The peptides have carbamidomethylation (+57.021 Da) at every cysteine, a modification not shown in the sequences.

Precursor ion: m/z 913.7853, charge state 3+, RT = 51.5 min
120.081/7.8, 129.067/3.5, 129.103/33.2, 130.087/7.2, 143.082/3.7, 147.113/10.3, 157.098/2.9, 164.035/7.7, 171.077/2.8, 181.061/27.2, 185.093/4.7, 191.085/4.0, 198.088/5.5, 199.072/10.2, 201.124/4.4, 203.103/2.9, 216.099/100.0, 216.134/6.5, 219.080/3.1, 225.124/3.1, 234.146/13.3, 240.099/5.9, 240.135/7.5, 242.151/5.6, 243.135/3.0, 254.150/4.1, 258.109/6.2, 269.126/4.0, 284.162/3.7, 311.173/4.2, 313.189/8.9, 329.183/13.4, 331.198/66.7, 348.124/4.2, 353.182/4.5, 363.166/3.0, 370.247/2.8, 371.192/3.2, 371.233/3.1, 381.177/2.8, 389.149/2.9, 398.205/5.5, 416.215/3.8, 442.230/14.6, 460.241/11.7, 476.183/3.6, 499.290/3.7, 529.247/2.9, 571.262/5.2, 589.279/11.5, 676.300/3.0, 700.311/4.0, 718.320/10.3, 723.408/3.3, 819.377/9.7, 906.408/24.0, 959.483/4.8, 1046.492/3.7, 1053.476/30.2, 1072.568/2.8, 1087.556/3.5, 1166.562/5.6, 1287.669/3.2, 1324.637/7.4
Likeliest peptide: SQISMEQLEKLQGTLFSTEEEPSK (99%)
PTMs: none | Elemental formula: C117H191N29O44S | Mass error: +0.7 ppm | Intensity explained: 84% | Bonds covered: 17 of 23 | From protein: Carbonic anhydrase 14 (CA14, Q9ULX7) | Position in protein: 234-257 | Neutral mass: 2738.334 Da | Order taken from the database: S1-Q2, M5-E6, Q7-E9, K10-L11, G13-T14
Fragment assignments:
120.081/7.8 Imm-F, 129.067/3.5 none, 129.103/33.2 y(1)-H2O, 130.087/7.2 y(1)-NH3, 143.082/3.7 none, 147.113/10.3 y(1), 157.098/2.9 y(3)-H2O^2, 164.035/7.7 none, 171.077/2.8 none, 181.061/27.2 none, 185.093/4.7 int. PS, 191.085/4.0 int. SM-CO, 198.088/5.5 b(2)-H2O, 199.072/10.2 b(2)-NH3, 201.124/4.4 int. IS, 203.103/2.9 none, 216.099/100.0 b(2), 216.134/6.5 y(2)-H2O, 219.080/3.1 int. SM, 225.124/3.1 int. LE-H2O, 234.146/13.3 y(2), 240.099/5.9 int. EQ-H2O, 240.135/7.5 none, 242.151/5.6 int. QI, 243.135/3.0 int. LE, 254.150/4.1 none, 258.109/6.2 int. EQ, 269.126/4.0 none, 284.162/3.7 none, 311.173/4.2 b(3)-H2O, 313.189/8.9 y(3)-H2O, 329.183/13.4 b(3), 331.198/66.7 y(3), 348.124/4.2 int. SME, 353.182/4.5 int. EQL-H2O, 363.166/3.0 none, 370.247/2.8 int. KLQ, 371.192/3.2 int. EQL, 371.233/3.1 none, 381.177/2.8 none, 389.149/2.9 int. MEQ, 398.205/5.5 b(4)-H2O, 416.215/3.8 b(4), 442.230/14.6 y(4)-H2O, 460.241/11.7 y(4), 476.183/3.6 int. SMEQ, 499.290/3.7 int. QLEK, 529.247/2.9 b(5)-H2O, 571.262/5.2 none, 589.279/11.5 y(5), 676.300/3.0 b(6), 700.311/4.0 y(6)-H2O, 718.320/10.3 y(6), 723.408/3.3 none, 819.377/9.7 y(7), 906.408/24.0 y(8), 959.483/4.8 none, 1046.492/3.7 b(9), 1053.476/30.2 y(9), 1072.568/2.8 none, 1087.556/3.5 none, 1166.562/5.6 y(10), 1287.669/3.2 b(11), 1324.637/7.4 y(12)

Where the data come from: The origin of the sample is Homo sapiens. Protein digestion was performed with trypsin. Fragmentation: HCD.